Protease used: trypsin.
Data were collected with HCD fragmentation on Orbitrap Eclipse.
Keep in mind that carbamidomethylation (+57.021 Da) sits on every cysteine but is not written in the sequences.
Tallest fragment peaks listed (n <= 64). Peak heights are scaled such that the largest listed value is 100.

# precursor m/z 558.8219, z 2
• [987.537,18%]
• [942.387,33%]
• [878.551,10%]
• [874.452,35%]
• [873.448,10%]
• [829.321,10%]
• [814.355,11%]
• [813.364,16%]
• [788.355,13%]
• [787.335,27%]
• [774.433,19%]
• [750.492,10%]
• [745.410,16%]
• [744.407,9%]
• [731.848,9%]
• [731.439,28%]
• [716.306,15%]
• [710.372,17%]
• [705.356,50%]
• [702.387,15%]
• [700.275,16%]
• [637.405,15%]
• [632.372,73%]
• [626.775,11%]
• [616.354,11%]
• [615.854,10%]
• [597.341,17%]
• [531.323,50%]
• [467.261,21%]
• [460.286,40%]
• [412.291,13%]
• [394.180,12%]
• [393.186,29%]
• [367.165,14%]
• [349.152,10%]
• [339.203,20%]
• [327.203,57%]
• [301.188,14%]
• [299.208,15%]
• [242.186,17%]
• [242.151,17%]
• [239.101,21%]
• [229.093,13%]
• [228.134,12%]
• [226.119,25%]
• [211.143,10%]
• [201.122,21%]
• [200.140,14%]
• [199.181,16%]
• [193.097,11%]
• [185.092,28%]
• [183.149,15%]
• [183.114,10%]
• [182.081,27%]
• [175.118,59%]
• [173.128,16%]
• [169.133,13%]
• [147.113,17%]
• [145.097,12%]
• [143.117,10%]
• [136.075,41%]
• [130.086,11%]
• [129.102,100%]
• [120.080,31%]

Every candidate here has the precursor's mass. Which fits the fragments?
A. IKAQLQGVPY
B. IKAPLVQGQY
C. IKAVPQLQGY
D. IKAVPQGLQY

Answer C: IKAVPQLQGY.

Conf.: very high
Ions assigned: 136.075 -> immonium Y; 182.081 -> y1; 239.101 -> y2; 242.186 -> b2; 349.152 -> y3-H2O; 367.165 -> y3; 412.291 -> b4; 637.405 -> b6; 705.356 -> y6; 750.492 -> b7; 878.551 -> b8